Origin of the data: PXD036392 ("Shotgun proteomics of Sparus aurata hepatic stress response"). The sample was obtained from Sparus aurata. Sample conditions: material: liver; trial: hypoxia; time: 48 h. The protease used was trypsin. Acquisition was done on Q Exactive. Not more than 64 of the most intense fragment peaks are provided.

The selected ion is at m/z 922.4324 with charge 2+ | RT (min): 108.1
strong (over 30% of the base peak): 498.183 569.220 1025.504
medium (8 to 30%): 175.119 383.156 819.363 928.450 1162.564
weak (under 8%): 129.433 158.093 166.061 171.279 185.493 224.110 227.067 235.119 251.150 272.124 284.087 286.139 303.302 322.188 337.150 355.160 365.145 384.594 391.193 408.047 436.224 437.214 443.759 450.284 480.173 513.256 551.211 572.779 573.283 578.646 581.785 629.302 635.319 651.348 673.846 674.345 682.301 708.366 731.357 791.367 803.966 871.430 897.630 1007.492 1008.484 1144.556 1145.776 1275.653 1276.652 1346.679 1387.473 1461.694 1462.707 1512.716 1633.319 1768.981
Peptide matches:
  EN[Ammonia-loss]GVDAIHPGYGFLSER (moderate)
Precursor neutral mass: 1842.850 Da
Labelled peaks:
y9 1025.504
b5 498.183
b6 569.220
y10 1162.564
b4 383.156
b8 819.363
y8 928.450
y1 175.119
b7 682.301
a4 355.160
y6 708.366
b3 284.087
y11 13C 1276.652
y9-NH3 1008.484
b5-H2O 480.173
y10^2 581.785
HP internal 235.119
y9^2 513.256
y11 1275.653
a8 791.367
y10-H2O^2 13C 573.283
y10-H2O 1144.556
y12^2 13C 674.345
y12^2 673.846
y12 1346.679
y7 871.430
y10-H2O^2 572.779
AIH internal 322.188
VDA internal 286.139
b4-H2O 365.145
b2 227.067
y9-H2O 1007.492
PGYGFL internal 635.319
y5 651.348
y13^2 731.357
IH internal 251.150
GVD internal 272.124
b6-H2O 551.211
y3 391.193
DAIH internal 437.214
y1-NH3 158.093